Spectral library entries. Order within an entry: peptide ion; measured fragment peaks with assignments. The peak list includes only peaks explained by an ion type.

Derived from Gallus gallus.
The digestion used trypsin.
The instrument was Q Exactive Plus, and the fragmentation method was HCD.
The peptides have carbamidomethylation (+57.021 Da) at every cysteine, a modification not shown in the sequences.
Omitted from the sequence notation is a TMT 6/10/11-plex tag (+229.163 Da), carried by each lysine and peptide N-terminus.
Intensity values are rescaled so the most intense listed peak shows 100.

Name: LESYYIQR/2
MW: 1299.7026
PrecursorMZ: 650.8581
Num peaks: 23
101.07 8 imm. Q
112.09 11 imm. R-NH3
136.08 59 imm. Y
158.09 13 y1-NH3
175.12 96 y1
230.17 76 intact tag
286.15 21 y2-NH3
303.18 11 y2
315.26 17 a1
343.25 27 b1
416.26 8 y3
444.30 7 a2
472.30 23 b2
559.33 31 b3
694.40 15 a4
704.39 7 b4-H2O
722.39 58 b4
742.39 15 y5
829.42 27 y6
857.46 19 a5
885.45 100 b5
958.46 32 y7
998.53 31 b6
Confidence in the match: high, 99%

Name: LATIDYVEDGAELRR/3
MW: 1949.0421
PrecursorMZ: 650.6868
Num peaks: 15
102.06 17 imm. E
136.08 47 imm. Y
175.12 53 y1
222.66 10 y3++
230.17 100 intact tag
315.26 19 a1
343.25 25 b1
351.21 59 y6++
408.72 9 y7++
414.29 11 b2
515.34 17 b3
604.31 24 y10++
743.45 58 b5
888.47 8 b14++
906.51 17 b6
Confidence in the match: high, 99%

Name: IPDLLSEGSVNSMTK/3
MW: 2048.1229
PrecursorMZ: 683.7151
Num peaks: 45
102.05 17 imm. E
104.05 5 imm. M
159.11 7 SV-CO internal
174.09 4 NS-CO internal
183.11 5 LS-H2O internal
187.11 5 SV internal
189.09 6 SE-CO internal
199.07 8 SE-H2O internal
201.12 3 LS internal
202.08 15 NS internal
213.09 5 PD internal
214.12 4 VN internal
217.08 22 SE internal
230.17 47 intact tag
256.09 8 SEG-H2O internal
274.10 15 SEG internal
315.26 16 a1
326.17 8 PDL internal
339.20 4 y4-H2O++
343.25 53 b1
376.27 48 y1
396.22 4 y5-H2O++
459.31 4 y2-H2O
477.32 100 y2
555.33 59 b3
608.36 43 y3
668.42 97 b4
677.38 7 y4-H2O
695.39 38 y4
753.50 7 a5
781.50 64 b5
791.43 12 y5-H2O
792.41 22 y5-NH3
809.44 70 y5
850.52 22 b6-H2O
868.53 24 b6
891.48 6 y6-NH3
908.50 7 y6
969.57 3 a7
995.53 3 y7
997.57 12 b7
1052.56 6 y8
1054.60 12 b8
1123.61 31 b9-H2O
1141.63 16 b9
Confidence in the match: high, 99%

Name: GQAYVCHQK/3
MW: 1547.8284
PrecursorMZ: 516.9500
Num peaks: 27
110.07 100 imm. H
133.04 38 imm. C(cam)
136.08 81 imm. Y
230.17 43 intact tag
266.13 9 HQ internal
270.10 6 CH-CO internal
298.10 11 CH internal
321.20 28 y3++
376.27 67 y1
401.22 8 y4++
415.25 26 b2
426.16 6 CHQ internal
458.29 11 a3
486.28 86 b3
487.31 25 y2-NH3
504.33 81 y2
511.28 5 precursor-NH3+++
587.29 4 b8++
621.35 23 a4
641.39 34 y3
649.35 97 b4
720.43 9 a5
748.42 40 b5
801.42 19 y4
880.45 14 a6
900.49 6 y5
908.45 28 b6
Confidence in the match: high, 99%